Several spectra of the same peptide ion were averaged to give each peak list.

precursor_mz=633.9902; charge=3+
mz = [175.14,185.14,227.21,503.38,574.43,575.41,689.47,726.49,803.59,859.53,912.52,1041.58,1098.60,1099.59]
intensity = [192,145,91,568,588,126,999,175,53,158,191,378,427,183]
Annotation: 175.14 y1, 503.38 y5, 574.43 y6, 689.47 y7, 859.53 y9, 726.49 b6, 912.52 b8, 1041.58 b9, 1098.60 b10, 575.41 y6 isotope, 1099.59 b10 isotope
Match: LTVHFQGEEGIDAGGLTR, 90%
Molecular formula: C82H130N24O28; Matched intensity: 93%

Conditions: The specimen is from Zea mays. Fragmentation by HCD. Fragment masses are of low resolution, good to about 0.5 m/z.